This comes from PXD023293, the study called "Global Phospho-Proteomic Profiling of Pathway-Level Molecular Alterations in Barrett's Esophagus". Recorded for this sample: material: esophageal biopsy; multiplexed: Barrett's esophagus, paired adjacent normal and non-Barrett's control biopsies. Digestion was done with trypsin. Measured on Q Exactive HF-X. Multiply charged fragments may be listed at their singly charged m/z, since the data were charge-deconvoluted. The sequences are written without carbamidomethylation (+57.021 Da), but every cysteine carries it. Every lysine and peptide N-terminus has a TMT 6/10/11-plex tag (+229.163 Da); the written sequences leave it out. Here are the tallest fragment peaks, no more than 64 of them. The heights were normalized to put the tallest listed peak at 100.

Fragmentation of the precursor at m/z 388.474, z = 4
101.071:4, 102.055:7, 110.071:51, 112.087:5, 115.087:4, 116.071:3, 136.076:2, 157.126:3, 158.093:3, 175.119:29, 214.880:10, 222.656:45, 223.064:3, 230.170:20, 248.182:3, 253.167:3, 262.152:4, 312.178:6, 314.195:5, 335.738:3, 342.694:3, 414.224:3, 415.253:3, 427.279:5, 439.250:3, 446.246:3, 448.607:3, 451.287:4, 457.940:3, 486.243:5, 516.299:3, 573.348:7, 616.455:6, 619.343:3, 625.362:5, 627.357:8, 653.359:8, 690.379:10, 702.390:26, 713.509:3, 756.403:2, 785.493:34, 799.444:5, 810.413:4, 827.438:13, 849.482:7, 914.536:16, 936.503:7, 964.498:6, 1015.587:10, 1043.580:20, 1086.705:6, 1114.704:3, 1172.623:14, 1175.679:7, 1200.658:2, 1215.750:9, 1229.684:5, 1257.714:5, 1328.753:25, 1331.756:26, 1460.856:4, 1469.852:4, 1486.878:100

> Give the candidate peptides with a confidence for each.
M[+15.9949]KDEELRR
Confidence in the match: 99%

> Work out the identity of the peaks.
102.055	immonium E
112.087	immonium R-NH3
158.093	y1-NH3
175.119	y1
222.656	y3^2
230.170	cleaved tag
314.195	y2-NH3
342.694	y5-H2O^2
427.279	y3-NH3
573.348	y4
702.390	y5
785.493	b3-CH4SO
914.536	b4-CH4SO
1043.580	b5-CH4SO

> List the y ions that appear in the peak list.
y1, y3, y4 and y5.

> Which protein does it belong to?
Septin-5 (SEPTIN5, Q99719), residues 347 to 354.

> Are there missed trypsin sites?
The chain stayed uncut after K2 and R7, which makes 2.